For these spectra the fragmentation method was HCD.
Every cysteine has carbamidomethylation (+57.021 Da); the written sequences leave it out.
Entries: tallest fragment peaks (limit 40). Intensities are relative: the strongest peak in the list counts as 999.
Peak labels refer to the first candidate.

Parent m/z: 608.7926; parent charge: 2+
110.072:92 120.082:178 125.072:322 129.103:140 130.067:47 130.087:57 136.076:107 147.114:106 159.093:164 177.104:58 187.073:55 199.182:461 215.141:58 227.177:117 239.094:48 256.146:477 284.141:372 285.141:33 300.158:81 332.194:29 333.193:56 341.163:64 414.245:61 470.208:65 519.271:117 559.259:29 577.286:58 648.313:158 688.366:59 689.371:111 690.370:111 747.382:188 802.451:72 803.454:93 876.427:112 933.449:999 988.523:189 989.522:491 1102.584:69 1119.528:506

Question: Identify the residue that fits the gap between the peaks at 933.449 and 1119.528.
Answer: The difference is 186.079, which corresponds to tryptophan (W), residue mass 186.079.

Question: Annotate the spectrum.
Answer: {"333.193": "y3", "519.271": "y4", "648.313": "y5", "747.382": "y6", "876.427": "y7", "933.449": "y8", "1119.528": "y9", "284.141": "b2", "341.163": "b3", "470.208": "b4", "256.146": "a2", "187.073": "int(GE)", "159.093": "Imm-W"}

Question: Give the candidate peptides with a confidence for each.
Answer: PWGEVEWTGR
Confidence in the match: 0.99
Close rivals: none

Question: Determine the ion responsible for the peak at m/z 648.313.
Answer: The peak at m/z 648.313 belongs to y5, i.e. the last 5 residues (EWTGR), charge 1+.

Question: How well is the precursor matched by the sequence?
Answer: The mass error is +2.8 ppm, as the calculated m/z is 608.7909.

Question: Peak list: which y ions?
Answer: y3, y4, y5, y6, y7, y8 and y9.